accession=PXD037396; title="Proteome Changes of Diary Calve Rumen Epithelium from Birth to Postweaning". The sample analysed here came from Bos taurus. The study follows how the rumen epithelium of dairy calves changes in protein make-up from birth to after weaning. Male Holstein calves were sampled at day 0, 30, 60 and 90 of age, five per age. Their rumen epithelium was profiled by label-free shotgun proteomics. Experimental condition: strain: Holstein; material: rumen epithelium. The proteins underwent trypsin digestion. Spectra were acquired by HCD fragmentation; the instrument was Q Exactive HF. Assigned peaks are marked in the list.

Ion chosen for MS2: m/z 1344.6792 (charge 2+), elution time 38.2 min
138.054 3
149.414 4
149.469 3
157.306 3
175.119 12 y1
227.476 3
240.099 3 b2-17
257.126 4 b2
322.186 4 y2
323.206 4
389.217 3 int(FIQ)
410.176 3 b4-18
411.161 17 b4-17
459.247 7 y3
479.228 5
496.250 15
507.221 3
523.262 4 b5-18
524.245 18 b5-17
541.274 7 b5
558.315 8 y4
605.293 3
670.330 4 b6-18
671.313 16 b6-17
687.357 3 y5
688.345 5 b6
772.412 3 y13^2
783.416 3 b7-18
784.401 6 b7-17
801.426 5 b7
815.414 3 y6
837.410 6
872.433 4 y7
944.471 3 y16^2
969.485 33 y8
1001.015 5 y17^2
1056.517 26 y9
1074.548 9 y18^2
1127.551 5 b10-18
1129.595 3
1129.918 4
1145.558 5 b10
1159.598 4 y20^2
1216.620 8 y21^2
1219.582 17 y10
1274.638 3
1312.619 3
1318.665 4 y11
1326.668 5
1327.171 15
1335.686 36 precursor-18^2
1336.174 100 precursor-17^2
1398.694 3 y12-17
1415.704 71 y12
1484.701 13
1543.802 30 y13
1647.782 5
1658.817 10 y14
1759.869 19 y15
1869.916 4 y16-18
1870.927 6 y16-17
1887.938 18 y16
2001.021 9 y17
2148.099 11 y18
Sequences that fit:
1. QQNGIFIQTDKPVYSPGQEVHFR (0.99)
Theoretical neutral mass: 2687.3456 Da; Error: -0.7 ppm; Explained intensity: 85%; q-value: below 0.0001; Precursor neutral mass: 2687.344 Da